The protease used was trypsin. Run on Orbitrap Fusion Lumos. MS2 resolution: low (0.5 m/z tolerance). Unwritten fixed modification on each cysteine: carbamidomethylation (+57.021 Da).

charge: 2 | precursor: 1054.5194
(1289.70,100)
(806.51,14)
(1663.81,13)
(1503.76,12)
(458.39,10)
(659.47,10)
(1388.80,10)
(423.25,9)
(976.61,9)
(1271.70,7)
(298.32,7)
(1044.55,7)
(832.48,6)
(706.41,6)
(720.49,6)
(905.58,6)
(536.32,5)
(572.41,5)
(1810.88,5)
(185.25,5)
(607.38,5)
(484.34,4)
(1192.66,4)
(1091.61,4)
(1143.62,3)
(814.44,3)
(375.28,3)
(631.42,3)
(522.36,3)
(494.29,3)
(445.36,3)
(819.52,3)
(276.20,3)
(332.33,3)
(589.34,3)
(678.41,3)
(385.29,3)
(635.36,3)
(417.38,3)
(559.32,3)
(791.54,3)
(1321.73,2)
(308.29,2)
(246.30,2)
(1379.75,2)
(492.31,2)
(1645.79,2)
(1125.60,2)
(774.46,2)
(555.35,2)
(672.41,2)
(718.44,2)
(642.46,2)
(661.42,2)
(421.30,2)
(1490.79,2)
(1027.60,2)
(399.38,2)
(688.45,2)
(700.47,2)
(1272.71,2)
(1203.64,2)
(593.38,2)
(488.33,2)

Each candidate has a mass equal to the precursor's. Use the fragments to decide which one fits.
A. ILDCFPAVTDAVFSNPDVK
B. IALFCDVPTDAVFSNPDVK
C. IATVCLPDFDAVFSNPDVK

The answer is B. Match counts for b and y ions: 11 for A, 22 for B and 12 for C.

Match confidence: 0.99
Interpreted peaks: y2+ (246.30) | y4+ (458.39) | y5+ (572.41) | y6+ (659.47) | y7+ (806.51) | y8+ (905.58) | y9+ (976.61) | y10+ (1091.61) | y11+ (1192.66) | y12+ (1289.70) | y13+ (1388.80) | y14+ (1503.76) | y15+ (1663.81) | y15++ (832.48) | y16+ (1810.88) | b2+ (185.25) | b3+ (298.32) | b4+ (445.36) | b6+ (720.49) | b7+ (819.52) | b11+ (1203.64) | y5-NH3+ (555.35) | y12-H2O+ (1271.70) | y15-H2O+ (1645.79) | a4+ (417.38) | a7+ (791.54)